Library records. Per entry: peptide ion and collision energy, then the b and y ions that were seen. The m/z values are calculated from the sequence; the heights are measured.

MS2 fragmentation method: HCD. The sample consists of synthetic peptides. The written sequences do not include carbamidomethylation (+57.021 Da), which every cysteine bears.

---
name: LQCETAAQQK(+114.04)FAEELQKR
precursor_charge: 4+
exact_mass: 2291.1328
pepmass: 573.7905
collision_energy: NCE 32
peaks:
- [175.12, 290, "y1"]
- [242.15, 749, "b2"]
- [272.68, 110, "y4^2+"]
- [303.21, 170, "y2"]
- [337.20, 120, "y5^2+"]
- [401.72, 90, "y6^2+"]
- [402.18, 130, "b3"]
- [421.57, 30, "y9^3+"]
- [431.27, 400, "y3"]
- [437.24, 200, "y7^2+"]
- [506.94, 40, "y11^3+"]
- [510.78, 519, "y8^2+"]
- [530.62, 110, "y12^3+"]
- [544.36, 410, "y4"]
- [554.30, 80, "y13^3+"]
- [587.98, 80, "y14^3+"]
- [631.85, 549, "y9^2+"]
- [673.40, 509, "y5"]
- [684.34, 210, "y16^3+"]
- [695.88, 400, "y10^2+"]
- [703.31, 180, "b6"]
- [759.90, 320, "y11^2+"]
- [795.42, 919, "y12^2+"]
- [802.44, 739, "y6"]
- [830.94, 599, "y13^2+"]
- [873.48, 999, "y7"]
- [881.47, 879, "y14^2+"]
- [945.99, 170, "y15^2+"]
- [1020.55, 879, "y8"]
- [1262.69, 190, "y9"]

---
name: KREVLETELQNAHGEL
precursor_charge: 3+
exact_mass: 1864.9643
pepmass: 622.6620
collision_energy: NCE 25
peaks:
- [132.10, 230, "y1"]
- [261.14, 20, "y2"]
- [313.70, 90, "b5^2+"]
- [318.17, 40, "y3"]
- [378.22, 240, "b6^2+"]
- [384.69, 110, "y7^2+"]
- [414.25, 20, "b3"]
- [428.75, 290, "b7^2+"]
- [441.23, 280, "y8^2+"]
- [455.22, 190, "y4"]
- [493.27, 999, "b8^2+"]
- [505.75, 40, "y9^2+"]
- [513.31, 60, "b4"]
- [526.26, 140, "y5"]
- [549.81, 839, "b9^2+"]
- [556.27, 150, "y10^2+"]
- [613.84, 490, "b10^2+"]
- [620.79, 20, "y11^2+"]
- [626.40, 170, "b5"]
- [640.30, 569, "y6"]
- [670.86, 120, "b11^2+"]
- [706.38, 100, "b12^2+"]
- [755.44, 320, "b6"]
- [768.36, 619, "y7"]
- [774.91, 160, "b13^2+"]
- [803.42, 70, "b14^2+"]
- [856.49, 100, "b7"]
- [867.94, 320, "b15^2+"]
- [869.44, 30, "y15^2+"]
- [881.45, 500, "y8"]
- [985.53, 250, "b8"]
- [1010.49, 160, "y9"]
- [1098.62, 60, "b9"]
- [1111.54, 100, "y10"]
- [1240.58, 20, "y11"]

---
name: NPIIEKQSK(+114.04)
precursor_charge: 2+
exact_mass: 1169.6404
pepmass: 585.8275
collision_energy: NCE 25
peaks:
- [212.10, 150, "b2"]
- [261.16, 170, "y1"]
- [325.19, 509, "b3"]
- [348.19, 120, "y2"]
- [438.27, 230, "b4"]
- [476.25, 80, "y3"]
- [480.28, 190, "y7^2+"]
- [528.81, 769, "y8^2+"]
- [567.31, 80, "b5"]
- [604.34, 190, "y4"]
- [733.38, 679, "y5"]
- [823.47, 120, "b7"]
- [846.47, 999, "y6"]
- [910.50, 120, "b8"]
- [959.55, 240, "y7"]

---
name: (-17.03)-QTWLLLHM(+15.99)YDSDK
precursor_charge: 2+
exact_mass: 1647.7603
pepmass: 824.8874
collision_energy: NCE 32
peaks:
- [147.11, 240, "y1"]
- [213.09, 10, "b2"]
- [262.14, 150, "y2"]
- [349.17, 370, "y3"]
- [399.17, 869, "b3"]
- [456.18, 100, "y7^2+"]
- [464.20, 130, "y4"]
- [512.25, 999, "b4"]
- [512.72, 60, "y8^2+"]
- [569.27, 80, "y9^2+"]
- [625.33, 310, "b5"]
- [625.81, 70, "y10^2+"]
- [627.26, 210, "y5"]
- [718.85, 20, "y11^2+"]
- [738.42, 60, "b6"]
- [774.30, 190, "y6"]
- [875.48, 110, "b7"]
- [911.36, 400, "y7"]
- [1022.51, 40, "b8"]
- [1024.44, 300, "y8"]
- [1137.52, 190, "y9"]
- [1185.58, 20, "b9"]
- [1250.61, 30, "y10"]
- [1300.60, 40, "b10"]
- [1502.66, 30, "b12"]

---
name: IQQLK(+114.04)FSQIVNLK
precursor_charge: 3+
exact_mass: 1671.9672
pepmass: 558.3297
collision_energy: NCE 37
peaks:
- [147.11, 390, "y1"]
- [242.15, 989, "b2"]
- [260.20, 430, "y2"]
- [363.22, 20, "b5^2+"]
- [370.21, 649, "b3"]
- [374.24, 979, "y3"]
- [473.31, 999, "y4"]
- [483.29, 220, "b4"]
- [586.39, 719, "y5"]
- [595.85, 90, "y9^2+"]
- [652.39, 40, "y10^2+"]
- [714.45, 310, "y6"]
- [725.43, 60, "b5"]
- [801.48, 759, "y7"]
- [948.55, 609, "y8"]
- [959.53, 30, "b7"]
- [1190.69, 100, "y9"]
- [1303.77, 30, "y10"]

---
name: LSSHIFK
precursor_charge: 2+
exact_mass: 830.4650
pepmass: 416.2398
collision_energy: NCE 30
peaks:
- [147.11, 380, "y1"]
- [201.12, 410, "b2"]
- [272.67, 50, "y4^2+"]
- [294.18, 280, "y2"]
- [316.18, 80, "y5^2+"]
- [359.70, 200, "y6^2+"]
- [407.27, 190, "y3"]
- [425.21, 470, "b4"]
- [544.32, 140, "y4"]
- [631.36, 390, "y5"]
- [685.37, 20, "b6"]
- [718.39, 999, "y6"]

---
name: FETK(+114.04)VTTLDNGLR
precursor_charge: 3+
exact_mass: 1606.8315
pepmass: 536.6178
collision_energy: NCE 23
peaks:
- [175.12, 20, "y1"]
- [277.12, 420, "b2"]
- [287.65, 30, "y5^2+"]
- [344.19, 170, "y6^2+"]
- [345.22, 90, "y3"]
- [360.19, 40, "b5^2+"]
- [378.17, 30, "b3"]
- [394.72, 160, "y7^2+"]
- [410.71, 150, "b6^2+"]
- [445.24, 130, "y8^2+"]
- [459.27, 260, "y4"]
- [461.24, 90, "b7^2+"]
- [494.77, 60, "y9^2+"]
- [517.78, 80, "b8^2+"]
- [574.29, 959, "y5"]
- [575.29, 390, "b9^2+"]
- [615.84, 90, "y10^2+"]
- [620.30, 60, "b4"]
- [666.37, 999, "y11^2+"]
- [687.38, 430, "y6"]
- [717.37, 30, "b12^2+"]
- [719.37, 220, "b5"]
- [730.89, 100, "y12^2+"]
- [788.43, 330, "y7"]
- [820.42, 140, "b6"]
- [889.47, 170, "y8"]
- [921.47, 160, "b7"]
- [988.54, 60, "y9"]

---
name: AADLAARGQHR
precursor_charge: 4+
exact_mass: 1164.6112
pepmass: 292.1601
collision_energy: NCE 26
peaks:
- [143.08, 50, "b2"]
- [175.12, 160, "y1"]
- [258.11, 20, "b3"]
- [265.82, 10, "y7^3+"]
- [303.51, 10, "y8^3+"]
- [312.18, 20, "y2"]
- [327.18, 20, "y5^2+"]
- [362.70, 230, "y6^2+"]
- [363.70, 20, "b8^2+"]
- [398.22, 999, "y7^2+"]
- [454.76, 430, "y8^2+"]
- [497.26, 60, "y4"]
- [512.28, 320, "y9^2+"]
- [513.27, 50, "b6"]

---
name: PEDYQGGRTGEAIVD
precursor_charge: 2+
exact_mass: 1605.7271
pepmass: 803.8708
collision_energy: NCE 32
peaks:
- [227.10, 290, "b2"]
- [233.11, 230, "y2"]
- [342.13, 430, "b3"]
- [346.20, 30, "y3"]
- [505.19, 100, "b4"]
- [531.24, 40, "b10^2+"]
- [595.76, 370, "b11^2+"]
- [631.28, 999, "b12^2+"]
- [633.25, 110, "b5"]
- [687.82, 260, "b13^2+"]
- [737.35, 60, "b14^2+"]
- [903.40, 50, "b8"]
- [917.47, 30, "y9"]
- [974.49, 260, "y10"]
- [1102.55, 100, "y11"]
- [1190.51, 100, "b11"]
- [1261.54, 280, "b12"]
- [1265.61, 100, "y12"]
- [1374.63, 210, "b13"]
- [1380.64, 160, "y13"]
- [1509.68, 70, "y14"]

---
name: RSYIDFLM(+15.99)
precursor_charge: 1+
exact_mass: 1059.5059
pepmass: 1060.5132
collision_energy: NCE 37
peaks:
- [166.05, 10, "y1"]
- [244.14, 40, "b2"]
- [279.14, 10, "y2"]
- [407.20, 40, "b3"]
- [520.29, 90, "b4"]
- [635.31, 999, "b5"]
- [782.38, 100, "b6"]
- [895.47, 90, "b7"]

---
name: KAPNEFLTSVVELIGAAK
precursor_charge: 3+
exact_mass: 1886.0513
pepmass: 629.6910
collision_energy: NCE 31
peaks:
- [147.11, 80, "y1"]
- [200.14, 60, "b2"]
- [218.15, 90, "y2"]
- [230.15, 10, "y5^2+"]
- [289.19, 80, "y3"]
- [344.18, 70, "b6^2+"]
- [346.21, 400, "y4"]
- [411.24, 10, "b4"]
- [451.24, 80, "b8^2+"]
- [459.29, 340, "y5"]
- [494.76, 20, "b9^2+"]
- [540.28, 170, "b5"]
- [544.29, 20, "b10^2+"]
- [572.38, 440, "y6"]
- [593.83, 10, "b11^2+"]
- [658.35, 50, "b12^2+"]
- [687.35, 310, "b6"]
- [701.42, 749, "y7"]
- [714.89, 10, "b13^2+"]
- [800.49, 999, "y8"]
- [899.56, 170, "y9"]
- [901.48, 90, "b8"]
- [986.59, 170, "y10"]
- [988.51, 230, "b9"]
- [1087.58, 300, "b10"]
- [1186.65, 30, "b11"]
- [1200.72, 20, "y12"]
- [1315.69, 40, "b12"]
- [1428.77, 10, "b13"]

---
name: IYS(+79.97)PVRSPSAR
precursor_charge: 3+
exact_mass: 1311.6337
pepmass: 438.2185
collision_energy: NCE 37
peaks:
- [175.12, 849, "y1"]
- [246.16, 50, "y2"]
- [277.15, 60, "b2"]
- [333.19, 50, "y3"]
- [337.19, 90, "y6^2+"]
- [386.72, 110, "y7^2+"]
- [430.24, 340, "y4"]
- [435.25, 999, "y8^2+"]
- [517.27, 549, "y5"]
- [673.37, 40, "y6"]

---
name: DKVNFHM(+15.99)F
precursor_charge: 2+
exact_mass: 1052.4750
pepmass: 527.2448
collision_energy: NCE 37
peaks:
- [166.09, 999, "y1"]
- [244.13, 611, "b2"]
- [313.12, 341, "y2"]
- [343.20, 353, "b3"]
- [371.19, 153, "b6^2+"]
- [444.71, 141, "b7^2+"]
- [450.18, 670, "y3"]
- [597.25, 176, "y4"]
- [604.31, 247, "b5"]
- [711.29, 294, "y5"]
- [741.37, 259, "b6"]
- [810.36, 294, "y6"]

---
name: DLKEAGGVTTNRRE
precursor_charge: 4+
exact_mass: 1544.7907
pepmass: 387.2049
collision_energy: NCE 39
peaks:
- [148.06, 120, "y1"]
- [229.12, 50, "b2"]
- [287.66, 40, "y4^2+"]
- [304.16, 100, "y2"]
- [338.18, 140, "y5^2+"]
- [357.21, 40, "b3"]
- [388.70, 999, "y6^2+"]
- [438.24, 220, "y7^2+"]
- [460.26, 20, "y3"]
- [466.75, 370, "y8^2+"]
- [486.26, 220, "b4"]
- [486.75, 30, "b10^2+"]
- [495.26, 370, "y9^2+"]
- [530.78, 330, "y10^2+"]
- [595.30, 210, "y11^2+"]
- [671.34, 20, "b7"]